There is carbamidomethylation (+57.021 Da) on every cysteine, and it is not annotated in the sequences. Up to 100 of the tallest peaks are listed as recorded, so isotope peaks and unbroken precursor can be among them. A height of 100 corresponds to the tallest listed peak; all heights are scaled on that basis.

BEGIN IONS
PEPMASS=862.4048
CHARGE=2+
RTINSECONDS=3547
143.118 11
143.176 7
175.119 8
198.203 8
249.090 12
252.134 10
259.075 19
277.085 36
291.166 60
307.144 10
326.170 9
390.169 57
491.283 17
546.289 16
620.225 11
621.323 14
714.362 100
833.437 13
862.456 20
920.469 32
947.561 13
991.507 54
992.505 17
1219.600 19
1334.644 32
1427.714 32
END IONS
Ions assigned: no ion series assigned
Plausible peptides: not identified
Measured neutral mass: 1722.795 Da

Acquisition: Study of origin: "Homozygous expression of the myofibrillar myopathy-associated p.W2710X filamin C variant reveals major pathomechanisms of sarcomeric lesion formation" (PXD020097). Species of origin: Mus musculus. Sample details: material: soleus muscle fiber sarcoplasm, laser-microdissected; extract: tryptic digest. Peptides were produced with trypsin as the protease. The measurements were made on Q Exactive.